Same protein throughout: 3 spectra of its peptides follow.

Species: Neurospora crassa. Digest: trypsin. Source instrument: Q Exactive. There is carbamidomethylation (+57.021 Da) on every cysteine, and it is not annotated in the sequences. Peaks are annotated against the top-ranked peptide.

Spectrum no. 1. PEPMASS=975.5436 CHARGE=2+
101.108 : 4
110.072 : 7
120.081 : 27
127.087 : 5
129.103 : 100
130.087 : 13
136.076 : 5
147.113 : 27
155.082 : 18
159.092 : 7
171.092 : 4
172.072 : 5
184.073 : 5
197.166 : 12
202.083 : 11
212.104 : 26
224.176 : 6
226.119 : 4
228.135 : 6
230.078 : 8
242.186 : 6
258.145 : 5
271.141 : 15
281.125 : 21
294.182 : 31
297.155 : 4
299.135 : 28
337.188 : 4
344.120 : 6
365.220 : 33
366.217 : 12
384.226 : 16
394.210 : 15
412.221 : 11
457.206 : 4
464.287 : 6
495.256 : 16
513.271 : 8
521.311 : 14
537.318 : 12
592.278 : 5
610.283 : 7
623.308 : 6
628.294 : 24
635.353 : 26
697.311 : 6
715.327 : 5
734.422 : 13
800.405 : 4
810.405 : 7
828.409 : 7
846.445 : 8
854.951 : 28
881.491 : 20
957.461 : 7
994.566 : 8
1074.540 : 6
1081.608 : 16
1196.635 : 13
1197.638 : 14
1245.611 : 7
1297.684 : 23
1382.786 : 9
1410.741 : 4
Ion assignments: 147.113 is y1+, 294.182 is y2+, 365.220 is y3+, 464.287 is y4+, 521.311 is y5+, 635.353 is y6+, 734.422 is y7+, 881.491 is y8+, 994.566 is y9+, 1081.608 is y10+, 1196.635 is y11+, 1297.684 is y12+, 854.951 is y17++, 242.186 is b2+, 129.103 is y1-H2O+, 130.087 is y1-NH3+, 846.445 is y17-NH3++, 224.176 is b2-H2O+, 101.108 is a1+, 184.073 is GGS-H2O internal, 202.083 is GGS internal, 212.104 is PGG internal, 228.135 is GVA internal, 258.145 is GSL internal, 271.141 is VNG internal, 299.135 is PGGS internal, 412.221 is PGGSL internal, 513.271 is PGGSLT internal, 120.081 is imm(F), 1197.638 is y11+ isotope
Sequence: KIPGGSLTDSLFVNGVAFK
Chance of being right: 0.99

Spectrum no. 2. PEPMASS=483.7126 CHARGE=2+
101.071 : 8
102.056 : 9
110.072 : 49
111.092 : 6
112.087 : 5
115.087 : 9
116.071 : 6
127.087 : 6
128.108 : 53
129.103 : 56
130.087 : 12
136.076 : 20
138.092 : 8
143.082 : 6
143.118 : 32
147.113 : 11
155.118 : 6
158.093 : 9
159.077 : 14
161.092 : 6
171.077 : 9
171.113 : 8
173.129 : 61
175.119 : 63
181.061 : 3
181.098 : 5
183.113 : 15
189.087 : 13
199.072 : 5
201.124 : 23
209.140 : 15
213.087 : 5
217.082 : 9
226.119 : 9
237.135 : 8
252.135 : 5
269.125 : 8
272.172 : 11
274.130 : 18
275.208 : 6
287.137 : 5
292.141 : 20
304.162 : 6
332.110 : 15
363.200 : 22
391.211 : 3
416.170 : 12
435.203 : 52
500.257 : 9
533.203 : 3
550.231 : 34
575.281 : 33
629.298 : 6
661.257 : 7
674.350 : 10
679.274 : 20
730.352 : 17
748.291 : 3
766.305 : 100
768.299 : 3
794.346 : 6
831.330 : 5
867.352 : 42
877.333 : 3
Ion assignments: 175.119 is y1+, 304.162 is y2+, 435.203 is y3+, 550.231 is y4+, 679.274 is y5+, 766.305 is y6+, 867.352 is y7+, 201.124 is b2+, 158.093 is y1-NH3+, 287.137 is y2-NH3+, 533.203 is y4-NH3+, 661.257 is y5-H2O+, 748.291 is y6-H2O+, 183.113 is b2-H2O+, 173.129 is a2+, 161.092 is TS-CO internal, 171.077 is TS-H2O internal, 189.087 is TS internal, 199.072 is SE-H2O internal, 217.082 is SE internal, 332.110 is SED internal, 102.056 is imm(E), 112.087 is imm(R-NH3)
Sequence: VTSEDMER
Chance of being right: 0.99

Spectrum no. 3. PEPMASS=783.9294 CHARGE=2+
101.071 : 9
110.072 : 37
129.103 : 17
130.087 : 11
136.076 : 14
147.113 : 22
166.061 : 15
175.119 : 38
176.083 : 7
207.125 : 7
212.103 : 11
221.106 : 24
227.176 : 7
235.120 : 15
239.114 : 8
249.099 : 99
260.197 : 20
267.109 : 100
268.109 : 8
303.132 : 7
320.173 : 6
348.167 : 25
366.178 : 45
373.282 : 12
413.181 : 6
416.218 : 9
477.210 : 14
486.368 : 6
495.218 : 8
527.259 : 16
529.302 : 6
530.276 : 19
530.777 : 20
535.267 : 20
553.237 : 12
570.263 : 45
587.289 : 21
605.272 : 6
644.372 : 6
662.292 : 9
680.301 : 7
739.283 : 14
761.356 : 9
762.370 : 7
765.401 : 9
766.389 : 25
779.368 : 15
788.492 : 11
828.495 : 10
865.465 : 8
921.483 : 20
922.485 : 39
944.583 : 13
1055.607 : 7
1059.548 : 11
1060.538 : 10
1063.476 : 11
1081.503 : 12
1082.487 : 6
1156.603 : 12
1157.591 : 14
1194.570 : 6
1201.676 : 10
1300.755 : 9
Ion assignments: 147.113 is y1+, 260.197 is y2+, 373.282 is y3+, 486.368 is y4+, 788.492 is y7+, 944.583 is y9+, 1201.676 is y11+, 1300.755 is y12+, 267.109 is b2+, 366.178 is b3+, 495.218 is b4+, 680.301 is b6+, 779.368 is b7+, 1081.503 is b10+, 1194.570 is b11+, 129.103 is y1-H2O+, 130.087 is y1-NH3+, 1055.607 is y10-NH3+, 249.099 is b2-H2O+, 348.167 is b3-H2O+, 477.210 is b4-H2O+, 605.272 is b5-H2O+, 662.292 is b6-H2O+, 761.356 is b7-H2O+, 1063.476 is b10-H2O+, 239.114 is a2+, 227.176 is II internal, 303.132 is SSQ internal, 416.218 is SSQI internal, 101.071 is imm(Q), 110.072 is imm(H)
Sequence: EHVEQGVSSQIIIK
Chance of being right: 0.99

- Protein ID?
  T-complex protein 1 subunit eta (NCU09700, Q7S2S6).

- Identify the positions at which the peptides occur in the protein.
  EHVEQGVSSQIIIK (114-127), KIPGGSLTDSLFVNGVAFK (201-219), VTSEDMER (316-323).

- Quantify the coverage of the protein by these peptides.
  The protein has 557 residues and they cover 41 of them (7%).